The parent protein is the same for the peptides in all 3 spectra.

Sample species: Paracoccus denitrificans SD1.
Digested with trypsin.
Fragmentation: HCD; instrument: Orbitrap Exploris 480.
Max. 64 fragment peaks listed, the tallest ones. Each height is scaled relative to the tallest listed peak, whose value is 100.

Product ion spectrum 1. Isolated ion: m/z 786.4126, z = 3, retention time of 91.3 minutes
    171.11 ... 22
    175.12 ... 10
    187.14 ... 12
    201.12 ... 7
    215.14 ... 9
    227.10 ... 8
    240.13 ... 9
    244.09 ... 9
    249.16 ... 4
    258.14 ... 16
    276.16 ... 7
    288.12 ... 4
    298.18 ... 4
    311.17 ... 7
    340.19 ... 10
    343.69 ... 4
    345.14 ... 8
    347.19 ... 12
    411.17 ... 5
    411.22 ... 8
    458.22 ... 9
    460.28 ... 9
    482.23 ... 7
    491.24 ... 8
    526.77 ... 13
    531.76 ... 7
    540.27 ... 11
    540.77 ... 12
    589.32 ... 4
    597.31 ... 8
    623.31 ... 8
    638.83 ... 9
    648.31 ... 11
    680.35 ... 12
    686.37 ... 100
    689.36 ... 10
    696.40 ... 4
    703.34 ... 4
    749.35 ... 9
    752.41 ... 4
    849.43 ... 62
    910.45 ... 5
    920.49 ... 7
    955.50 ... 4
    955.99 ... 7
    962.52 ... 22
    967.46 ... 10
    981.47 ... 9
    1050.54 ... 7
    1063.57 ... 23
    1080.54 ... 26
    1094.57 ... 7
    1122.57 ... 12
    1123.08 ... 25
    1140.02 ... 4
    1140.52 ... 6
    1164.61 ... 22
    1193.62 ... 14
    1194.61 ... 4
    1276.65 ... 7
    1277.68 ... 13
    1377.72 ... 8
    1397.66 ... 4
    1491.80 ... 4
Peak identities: 686.37 = y6; 849.43 = y7; 1080.54 = b11; 1123.08 = y21^2+i; 1063.57 = y9; 962.52 = y8; 171.11 = b2; 1164.61 = y10; 258.14 = b3; 1193.62 = b12; 540.77 = b11^2; 347.19 = y3; 1122.57 = y21^2; 187.14 = int(LT-CO); 540.27 = int(PELAE); 340.19 = int(PEL); 689.36 = b14-H2O^2; 638.83 = b13-H2O^2; 215.14 = int(LT); 458.22 = b5; 460.28 = y4; 981.47 = b10; 240.13 = b3-H2O; 227.10 = int(PE); 1377.72 = b14-H2O; 411.22 = int(PELA); 491.24 = b10^2; 597.31 = b12^2; 345.14 = int(GSAE); 482.23 = b10-H2O^2; 276.16 = y2; 1050.54 = y19^2; 201.12 = int(IS); 311.17 = b4-H2O; 1276.65 = b13-H2O; 531.76 = b11-H2O^2; 589.32 = y5; 343.69 = y6^2; 1491.80 = y13; 288.12 = int(SAE)
Peptide call: IGSAEISAHDVLTTLYPELAEK - 0.99

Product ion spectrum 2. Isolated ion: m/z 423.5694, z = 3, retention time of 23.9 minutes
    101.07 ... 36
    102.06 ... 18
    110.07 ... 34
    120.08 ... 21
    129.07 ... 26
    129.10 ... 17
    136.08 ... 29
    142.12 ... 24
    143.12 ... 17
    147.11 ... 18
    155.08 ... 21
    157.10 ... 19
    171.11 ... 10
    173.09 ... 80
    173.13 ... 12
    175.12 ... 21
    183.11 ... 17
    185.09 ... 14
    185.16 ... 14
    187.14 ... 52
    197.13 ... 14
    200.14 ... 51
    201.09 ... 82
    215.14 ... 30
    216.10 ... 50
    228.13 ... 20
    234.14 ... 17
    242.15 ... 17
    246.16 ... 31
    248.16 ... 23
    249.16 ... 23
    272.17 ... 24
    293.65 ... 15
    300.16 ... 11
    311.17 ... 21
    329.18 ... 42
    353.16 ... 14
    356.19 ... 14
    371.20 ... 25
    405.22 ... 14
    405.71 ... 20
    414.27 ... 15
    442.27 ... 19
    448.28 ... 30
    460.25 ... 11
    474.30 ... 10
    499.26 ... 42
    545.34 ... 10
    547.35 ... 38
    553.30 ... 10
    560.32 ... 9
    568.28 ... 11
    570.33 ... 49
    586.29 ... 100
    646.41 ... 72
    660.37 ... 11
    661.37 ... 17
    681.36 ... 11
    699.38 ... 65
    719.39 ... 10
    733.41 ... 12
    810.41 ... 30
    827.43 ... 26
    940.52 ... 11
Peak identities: 586.29 = y6; 699.38 = y7; 187.14 = a2; 200.14 = int(NL-CO); 216.10 = int(TN); 329.18 = b3; 499.26 = y5; 101.07 = imm Q; 110.07 = imm H; 810.41 = y8-NH3; 215.14 = b2; 129.07 = int(GA); 827.43 = y8; 371.20 = y3; 311.17 = b3-H2O; 228.13 = int(NL); 405.71 = y8-NH3^2; 442.27 = b4; 147.11 = y1; 234.14 = y2; 242.15 = int(LQ); 129.10 = y1-H2O; 414.27 = a4; 293.65 = y6^2; 405.22 = y8-H2O^2; 356.19 = int(NLQ); 353.16 = int(SGAH); 197.13 = b2-H2O; 940.52 = y9; 681.36 = y7-H2O; 568.28 = y6-H2O; 553.30 = b5-NH3
Peptide call: LTNLQLSGAHSK - 0.99

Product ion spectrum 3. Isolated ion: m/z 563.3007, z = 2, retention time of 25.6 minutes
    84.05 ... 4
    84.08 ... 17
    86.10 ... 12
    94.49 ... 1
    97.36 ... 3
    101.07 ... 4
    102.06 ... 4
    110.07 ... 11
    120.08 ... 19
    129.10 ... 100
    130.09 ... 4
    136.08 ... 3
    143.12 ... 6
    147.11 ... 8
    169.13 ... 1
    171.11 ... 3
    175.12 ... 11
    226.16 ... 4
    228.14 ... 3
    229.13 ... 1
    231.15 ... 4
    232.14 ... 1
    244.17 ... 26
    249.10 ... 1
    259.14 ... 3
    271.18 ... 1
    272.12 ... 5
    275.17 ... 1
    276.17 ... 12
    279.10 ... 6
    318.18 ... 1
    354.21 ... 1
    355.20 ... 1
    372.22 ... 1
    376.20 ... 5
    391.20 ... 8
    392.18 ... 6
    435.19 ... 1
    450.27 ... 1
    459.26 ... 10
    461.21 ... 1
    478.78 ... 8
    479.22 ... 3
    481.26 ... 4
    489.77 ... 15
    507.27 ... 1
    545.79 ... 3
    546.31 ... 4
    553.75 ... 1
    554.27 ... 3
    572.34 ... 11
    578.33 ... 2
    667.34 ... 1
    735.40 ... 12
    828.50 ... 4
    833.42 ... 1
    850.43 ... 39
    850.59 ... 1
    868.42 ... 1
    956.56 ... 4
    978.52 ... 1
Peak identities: 129.10 = y1-H2O; 850.43 = y7; 244.17 = y2; 120.08 = imm F; 84.08 = imm K-NH3; 489.77 = y8^2; 735.40 = y6; 276.17 = b2; 86.10 = imm L/I; 572.34 = y5; 459.26 = y4; 391.20 = b3; 147.11 = y1; 392.18 = int(DYI); 279.10 = int(DY); 130.09 = y1-NH3; 84.05 = imm Q-NH3; 101.07 = imm Q; 226.16 = y2-H2O; 554.27 = b4; 136.08 = imm Y; 259.14 = b2-NH3; 667.34 = b5; 354.21 = y3-H2O; 978.52 = y8; 355.20 = y3-NH3; 372.22 = y3
Peptide call: FKDYISQPK - 0.99

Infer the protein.
GTP pyrophosphokinase rsh (Pden_1400, A1B1V7).

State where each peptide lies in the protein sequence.
LTNLQLSGAHSK (103-114), FKDYISQPK (291-299), IGSAEISAHDVLTTLYPELAEK (524-545).

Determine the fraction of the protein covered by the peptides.
43 of 705 residues; coverage 6%.